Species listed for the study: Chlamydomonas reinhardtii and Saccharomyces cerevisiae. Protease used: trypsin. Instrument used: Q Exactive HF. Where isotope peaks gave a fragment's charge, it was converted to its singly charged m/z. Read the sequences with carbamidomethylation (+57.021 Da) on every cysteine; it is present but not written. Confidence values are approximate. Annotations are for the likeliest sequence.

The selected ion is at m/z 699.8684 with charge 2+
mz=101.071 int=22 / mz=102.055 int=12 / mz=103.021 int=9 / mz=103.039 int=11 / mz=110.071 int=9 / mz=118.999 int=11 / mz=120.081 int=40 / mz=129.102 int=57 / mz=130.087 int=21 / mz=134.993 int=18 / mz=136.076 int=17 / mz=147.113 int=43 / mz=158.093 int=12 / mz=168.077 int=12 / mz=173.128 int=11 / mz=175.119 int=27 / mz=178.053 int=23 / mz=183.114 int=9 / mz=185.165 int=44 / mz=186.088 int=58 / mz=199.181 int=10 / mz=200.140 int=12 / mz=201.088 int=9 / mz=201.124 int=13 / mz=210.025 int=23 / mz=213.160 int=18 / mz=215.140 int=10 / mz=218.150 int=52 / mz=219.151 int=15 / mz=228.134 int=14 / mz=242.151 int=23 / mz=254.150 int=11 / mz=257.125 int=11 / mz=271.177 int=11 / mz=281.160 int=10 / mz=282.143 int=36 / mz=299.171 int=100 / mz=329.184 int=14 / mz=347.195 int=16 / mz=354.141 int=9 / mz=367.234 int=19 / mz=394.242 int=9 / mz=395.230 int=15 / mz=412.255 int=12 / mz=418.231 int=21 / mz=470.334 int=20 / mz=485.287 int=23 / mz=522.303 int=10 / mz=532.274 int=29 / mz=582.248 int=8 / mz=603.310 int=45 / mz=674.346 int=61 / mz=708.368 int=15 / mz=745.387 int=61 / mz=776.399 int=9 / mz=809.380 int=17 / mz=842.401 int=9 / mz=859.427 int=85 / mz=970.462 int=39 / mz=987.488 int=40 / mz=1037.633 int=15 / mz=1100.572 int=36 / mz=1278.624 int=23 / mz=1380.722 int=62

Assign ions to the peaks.
147.113 = y1 +K | 218.150 = y2 +A | 347.195 = y3 +E | 418.231 = y4 +A | 532.274 = y5 +N | 603.310 = y6 +A | 674.346 = y7 +A | 745.387 = y8 +A | 859.427 = y9 +N | 987.488 = y10 +Q | 1100.572 = y11 +L | 186.088 = b2 +QG | 299.171 = b3 +L | 412.255 = b4 +L | 129.102 = y1-H2O | 130.087 = y1-NH3 | 200.140 = y2-H2O | 201.124 = y2-NH3 | 329.184 = y3-H2O | 842.401 = y9-NH3 | 970.462 = y10-NH3 | 168.077 = b2-H2O | 281.160 = b3-H2O | 282.143 = b3-NH3 | 394.242 = b4-H2O | 395.230 = b4-NH3 | 522.303 = b5-H2O | 708.368 = b7-NH3 | 101.071 = a1 | 158.093 = a2 | 271.177 = a3 | 201.088 = int AE | 242.151 = int LQ | 257.125 = int NAA | 102.055 = immonium E

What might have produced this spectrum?
QGLLQNAAANAEAK
Assignment confidence: very strong, 99%

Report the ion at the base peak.
That's b3 at m/z 299.171, in other words the first 3 residues (QGL), charge 1+.

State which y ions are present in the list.
y1, y2, y3, y4, y5, y6, y7, y8, y9, y10 and y11.